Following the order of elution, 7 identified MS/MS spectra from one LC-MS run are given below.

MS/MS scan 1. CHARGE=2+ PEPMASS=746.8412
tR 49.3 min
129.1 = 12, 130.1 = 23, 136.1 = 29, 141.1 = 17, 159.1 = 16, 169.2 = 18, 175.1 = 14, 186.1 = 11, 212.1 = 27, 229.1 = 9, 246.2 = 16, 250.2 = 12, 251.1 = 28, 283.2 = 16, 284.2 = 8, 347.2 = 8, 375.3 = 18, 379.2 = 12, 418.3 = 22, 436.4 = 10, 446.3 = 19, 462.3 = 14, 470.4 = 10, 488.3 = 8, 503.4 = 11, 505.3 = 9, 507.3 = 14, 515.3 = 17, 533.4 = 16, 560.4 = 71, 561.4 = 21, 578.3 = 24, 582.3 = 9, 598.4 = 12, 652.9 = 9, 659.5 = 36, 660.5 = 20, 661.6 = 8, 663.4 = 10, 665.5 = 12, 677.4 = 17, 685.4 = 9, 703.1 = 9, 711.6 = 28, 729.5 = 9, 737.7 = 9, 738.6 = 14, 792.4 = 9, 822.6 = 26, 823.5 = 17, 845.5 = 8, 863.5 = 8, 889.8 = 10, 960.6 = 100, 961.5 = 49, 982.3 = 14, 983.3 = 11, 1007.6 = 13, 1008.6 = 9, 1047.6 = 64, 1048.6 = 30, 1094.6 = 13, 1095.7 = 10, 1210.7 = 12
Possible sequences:
#1 APNYSPADVAQCEK | very likely
Measured neutral mass: 1491.668 Da
Marked peaks:
* 129.1 = y1-H2O
* 130.1 = y1-NH3
* 136.1 = Y immonium
* 141.1 = a2
* 169.2 = b2
* 283.2 = b3
* 379.2 = y3
* 418.3 = a4
* 446.3 = b4
* 505.3 = a5
* 507.3 = y4
* 515.3 = b5-H2O
* 533.4 = b5
* 560.4 = y5-H2O
* 561.4 = y5-H2O isotope
* 578.3 = y5
* 659.5 = y6-H2O
* 660.5 = y6-H2O isotope
* 677.4 = y6
* 711.6 = y13++
* 792.4 = y7
* 845.5 = y8-H2O
* 863.5 = y8
* 960.6 = y9
* 961.5 = y9 isotope
* 1047.6 = y10
* 1048.6 = y10 isotope
* 1210.7 = y11

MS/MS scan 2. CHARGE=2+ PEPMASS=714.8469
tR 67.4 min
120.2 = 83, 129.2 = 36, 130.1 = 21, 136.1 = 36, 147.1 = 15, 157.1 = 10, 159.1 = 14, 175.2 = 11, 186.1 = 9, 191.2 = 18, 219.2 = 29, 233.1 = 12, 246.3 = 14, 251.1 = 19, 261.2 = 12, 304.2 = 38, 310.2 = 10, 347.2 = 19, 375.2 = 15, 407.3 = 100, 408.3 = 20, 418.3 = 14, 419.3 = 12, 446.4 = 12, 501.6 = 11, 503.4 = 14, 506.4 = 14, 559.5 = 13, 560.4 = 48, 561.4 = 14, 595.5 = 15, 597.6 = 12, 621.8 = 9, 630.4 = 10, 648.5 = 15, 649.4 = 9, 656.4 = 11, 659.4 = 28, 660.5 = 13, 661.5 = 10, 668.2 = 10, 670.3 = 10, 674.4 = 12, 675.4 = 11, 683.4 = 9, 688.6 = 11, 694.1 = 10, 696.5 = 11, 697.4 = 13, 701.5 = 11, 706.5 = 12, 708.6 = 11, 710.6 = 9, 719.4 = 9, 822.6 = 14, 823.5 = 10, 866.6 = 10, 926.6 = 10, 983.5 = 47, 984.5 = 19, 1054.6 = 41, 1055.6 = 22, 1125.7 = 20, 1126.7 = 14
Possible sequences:
#1 GVFAAGDCTTVPYK | very likely
Measured neutral mass: 1427.679 Da
Marked peaks:
* 120.2 = F immonium
* 129.2 = a2
* 136.1 = Y immonium
* 147.1 = y1
* 157.1 = b2
* 304.2 = b3
* 310.2 = y2
* 347.2 = a4
* 375.2 = b4
* 407.3 = y3
* 408.3 = y3 isotope
* 418.3 = a5
* 446.4 = b5
* 503.4 = b6
* 506.4 = y4
* 708.6 = y6
* 822.6 = b9
* 823.5 = b9 isotope
* 926.6 = y8
* 983.5 = y9
* 984.5 = y9 isotope
* 1054.6 = y10
* 1055.6 = y10 isotope
* 1125.7 = y11
* 1126.7 = y11 isotope

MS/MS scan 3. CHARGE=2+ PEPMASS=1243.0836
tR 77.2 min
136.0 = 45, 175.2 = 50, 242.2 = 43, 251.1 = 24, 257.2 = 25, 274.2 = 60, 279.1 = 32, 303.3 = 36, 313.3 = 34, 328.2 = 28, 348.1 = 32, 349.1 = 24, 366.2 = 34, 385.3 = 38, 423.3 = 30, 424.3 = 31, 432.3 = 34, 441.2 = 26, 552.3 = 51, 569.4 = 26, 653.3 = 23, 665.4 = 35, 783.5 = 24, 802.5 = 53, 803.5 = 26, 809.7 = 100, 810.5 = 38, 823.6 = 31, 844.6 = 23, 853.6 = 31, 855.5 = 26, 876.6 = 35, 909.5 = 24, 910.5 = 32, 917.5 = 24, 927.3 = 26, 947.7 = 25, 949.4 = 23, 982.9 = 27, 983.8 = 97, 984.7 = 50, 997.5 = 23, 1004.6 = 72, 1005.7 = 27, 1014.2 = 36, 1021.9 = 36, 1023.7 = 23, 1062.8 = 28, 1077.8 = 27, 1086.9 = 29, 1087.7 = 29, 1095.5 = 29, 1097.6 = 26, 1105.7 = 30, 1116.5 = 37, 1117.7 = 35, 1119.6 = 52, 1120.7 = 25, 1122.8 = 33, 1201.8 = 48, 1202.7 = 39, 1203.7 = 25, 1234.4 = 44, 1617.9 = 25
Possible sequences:
#1 QLAQQLNMEFYDSDQEIEKR | near certain
Modifications: none | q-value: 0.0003 | Measured neutral mass: 2484.153 Da
Marked peaks:
* 136.0 = Y immonium
* 175.2 = y1
* 242.2 = b2
* 303.3 = y2
* 313.3 = b3
* 423.3 = b4-H2O
* 424.3 = b4-NH3
* 432.3 = y3
* 441.2 = b4
* 552.3 = b5-NH3
* 569.4 = b5
* 665.4 = b6-NH3
* 802.5 = y6
* 803.5 = y6 isotope
* 909.5 = b8-H2O
* 910.5 = b8-NH3
* 917.5 = y7
* 1004.6 = y8
* 1005.7 = y8 isotope
* 1119.6 = y9
* 1120.7 = y9 isotope
* 1122.8 = y18++
* 1203.7 = b10
* 1234.4 = precursor-H2O++

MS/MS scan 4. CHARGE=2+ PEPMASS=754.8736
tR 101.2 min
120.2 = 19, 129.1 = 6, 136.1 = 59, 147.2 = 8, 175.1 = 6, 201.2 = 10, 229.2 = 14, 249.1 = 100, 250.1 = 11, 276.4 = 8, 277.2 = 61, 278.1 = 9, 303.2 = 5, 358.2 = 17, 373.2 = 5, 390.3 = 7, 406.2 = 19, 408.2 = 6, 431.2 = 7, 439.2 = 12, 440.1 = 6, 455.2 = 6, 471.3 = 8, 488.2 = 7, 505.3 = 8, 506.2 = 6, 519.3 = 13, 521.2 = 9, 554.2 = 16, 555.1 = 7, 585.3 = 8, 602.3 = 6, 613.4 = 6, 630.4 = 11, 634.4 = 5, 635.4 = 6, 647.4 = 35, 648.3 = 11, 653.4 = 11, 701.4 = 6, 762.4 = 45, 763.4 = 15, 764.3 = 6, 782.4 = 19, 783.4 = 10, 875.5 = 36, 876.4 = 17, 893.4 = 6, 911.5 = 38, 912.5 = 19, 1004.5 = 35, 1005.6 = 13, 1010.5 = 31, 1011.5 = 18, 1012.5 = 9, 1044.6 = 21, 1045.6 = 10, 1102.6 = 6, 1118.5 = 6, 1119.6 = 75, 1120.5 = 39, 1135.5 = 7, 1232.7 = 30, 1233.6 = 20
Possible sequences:
#1 YIIDELDQICQR | very likely
Measured neutral mass: 1507.733 Da
Marked peaks:
* 175.1 = y1
* 249.1 = a2
* 277.2 = b2
* 303.2 = y2
* 390.3 = b3
* 406.2 = y3
* 505.3 = b4
* 519.3 = y4
* 630.4 = y5-NH3
* 634.4 = b5
* 647.4 = y5
* 648.3 = y5 isotope
* 762.4 = y6
* 763.4 = y6 isotope
* 875.5 = y7
* 876.4 = y7 isotope
* 1004.5 = y8
* 1005.6 = y8 isotope
* 1102.6 = y9-NH3
* 1119.6 = y9
* 1120.5 = y9 isotope
* 1232.7 = y10
* 1233.6 = y10 isotope

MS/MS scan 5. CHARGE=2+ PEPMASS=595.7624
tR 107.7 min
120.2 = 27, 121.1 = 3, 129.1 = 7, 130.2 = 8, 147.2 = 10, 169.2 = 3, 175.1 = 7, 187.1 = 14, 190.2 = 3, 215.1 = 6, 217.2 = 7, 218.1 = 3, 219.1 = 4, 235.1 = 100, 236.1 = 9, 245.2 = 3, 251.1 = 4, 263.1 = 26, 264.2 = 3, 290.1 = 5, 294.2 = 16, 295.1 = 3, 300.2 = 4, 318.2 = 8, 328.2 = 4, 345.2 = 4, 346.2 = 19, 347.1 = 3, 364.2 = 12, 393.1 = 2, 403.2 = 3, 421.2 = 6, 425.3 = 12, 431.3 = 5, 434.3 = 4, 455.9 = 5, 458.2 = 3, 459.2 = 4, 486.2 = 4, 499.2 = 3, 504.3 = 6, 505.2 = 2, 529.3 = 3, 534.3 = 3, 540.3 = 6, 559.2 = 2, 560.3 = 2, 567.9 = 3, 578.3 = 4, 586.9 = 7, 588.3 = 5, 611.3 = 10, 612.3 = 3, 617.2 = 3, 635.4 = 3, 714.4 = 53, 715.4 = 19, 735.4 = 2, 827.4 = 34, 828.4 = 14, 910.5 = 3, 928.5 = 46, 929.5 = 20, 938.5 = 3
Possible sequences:
#1 DFTLCADMFK | very likely
Measured neutral mass: 1189.510 Da
Marked peaks:
* 120.2 = F immonium
* 129.1 = y1-H2O
* 130.2 = y1-NH3
* 147.2 = y1
* 235.1 = a2
* 245.2 = b2-H2O
* 263.1 = b2
* 294.2 = y2
* 346.2 = b3-H2O
* 364.2 = b3
* 425.3 = y3
* 459.2 = b4-H2O
* 540.3 = y4
* 611.3 = y5
* 612.3 = y5 isotope
* 714.4 = y6
* 715.4 = y6 isotope
* 827.4 = y7
* 828.4 = y7 isotope
* 910.5 = y8-H2O
* 928.5 = y8
* 929.5 = y8 isotope

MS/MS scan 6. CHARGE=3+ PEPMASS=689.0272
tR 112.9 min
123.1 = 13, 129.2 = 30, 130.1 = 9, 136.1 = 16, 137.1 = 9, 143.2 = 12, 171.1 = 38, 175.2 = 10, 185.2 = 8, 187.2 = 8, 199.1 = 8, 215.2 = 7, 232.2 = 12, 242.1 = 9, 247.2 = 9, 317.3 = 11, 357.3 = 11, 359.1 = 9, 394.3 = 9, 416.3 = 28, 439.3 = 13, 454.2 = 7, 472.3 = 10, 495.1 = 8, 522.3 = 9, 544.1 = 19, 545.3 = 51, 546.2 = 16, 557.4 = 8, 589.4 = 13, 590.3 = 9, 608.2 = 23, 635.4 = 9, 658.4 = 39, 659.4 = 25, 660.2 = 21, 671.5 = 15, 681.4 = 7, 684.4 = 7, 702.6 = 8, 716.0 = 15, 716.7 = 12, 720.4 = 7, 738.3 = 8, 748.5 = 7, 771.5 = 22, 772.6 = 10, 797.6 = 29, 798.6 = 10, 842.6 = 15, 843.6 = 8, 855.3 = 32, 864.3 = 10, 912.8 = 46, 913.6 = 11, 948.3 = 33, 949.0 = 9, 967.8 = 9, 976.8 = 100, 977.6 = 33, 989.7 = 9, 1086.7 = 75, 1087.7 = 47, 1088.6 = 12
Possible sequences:
#1 LGADDYLCKPFALIEVAAR | very likely
Measured neutral mass: 2064.060 Da
Marked peaks:
* 136.1 = Y immonium
* 143.2 = a2
* 171.1 = b2
* 175.2 = y1
* 242.1 = b3
* 317.3 = y3
* 357.3 = b4
* 416.3 = y4
* 454.2 = b5-H2O
* 472.3 = b5
* 544.1 = y10++
* 545.3 = y5
* 546.2 = y5 isotope
* 608.2 = y11++
* 635.4 = b6
* 658.4 = y6
* 716.0 = y13++
* 720.4 = a7
* 748.5 = b7
* 771.5 = y7
* 772.6 = y7 isotope
* 797.6 = y14++
* 842.6 = y8
* 843.6 = y8 isotope
* 855.3 = y15++
* 912.8 = y16++
* 948.3 = y17++
* 976.8 = y18++
* 989.7 = y9
* 1086.7 = y10
* 1087.7 = y10 isotope

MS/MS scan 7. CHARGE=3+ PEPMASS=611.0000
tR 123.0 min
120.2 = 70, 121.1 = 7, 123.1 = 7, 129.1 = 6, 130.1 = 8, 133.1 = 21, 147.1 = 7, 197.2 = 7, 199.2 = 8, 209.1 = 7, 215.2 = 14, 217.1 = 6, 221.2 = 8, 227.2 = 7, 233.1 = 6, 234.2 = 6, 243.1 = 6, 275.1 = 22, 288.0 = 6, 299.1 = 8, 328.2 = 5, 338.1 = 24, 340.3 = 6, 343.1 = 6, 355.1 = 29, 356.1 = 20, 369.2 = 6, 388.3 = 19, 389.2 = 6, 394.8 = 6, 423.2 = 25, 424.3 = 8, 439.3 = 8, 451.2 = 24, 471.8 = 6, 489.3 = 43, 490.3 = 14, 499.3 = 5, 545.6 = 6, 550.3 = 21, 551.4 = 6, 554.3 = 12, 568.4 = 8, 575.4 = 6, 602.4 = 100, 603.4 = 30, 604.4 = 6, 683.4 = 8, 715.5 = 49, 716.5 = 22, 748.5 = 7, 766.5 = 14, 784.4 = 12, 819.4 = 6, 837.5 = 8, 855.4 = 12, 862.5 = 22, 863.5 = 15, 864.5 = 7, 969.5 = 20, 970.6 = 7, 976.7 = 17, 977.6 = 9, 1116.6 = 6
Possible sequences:
#1 EPEIVDTANFLITLGAK | near certain
Modifications: none | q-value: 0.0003 | Measured neutral mass: 1829.978 Da
Marked peaks:
* 120.2 = F immonium
* 129.1 = y1-H2O
* 130.1 = y1-NH3
* 147.1 = y1
* 199.2 = a2
* 209.1 = b2-H2O
* 227.2 = b2
* 275.1 = y3
* 328.2 = a3
* 338.1 = b3-H2O
* 388.3 = y4
* 389.2 = y4 isotope
* 451.2 = b4-H2O
* 489.3 = y5
* 490.3 = y5 isotope
* 568.4 = b5
* 602.4 = y6
* 603.4 = y6 isotope
* 683.4 = b6
* 715.5 = y7
* 716.5 = y7 isotope
* 766.5 = b7-H2O
* 784.4 = b7
* 837.5 = b8-H2O
* 855.4 = b8
* 862.5 = y8
* 863.5 = y8 isotope
* 969.5 = b9
* 970.6 = b9 isotope
* 976.7 = y9
* 977.6 = y9 isotope
* 1116.6 = b10

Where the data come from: The protease used was trypsin. The mass spectrometer used was Orbitrap Fusion, with HCD as the fragmentation method. Fragment masses are of low resolution, good to about 0.5 m/z.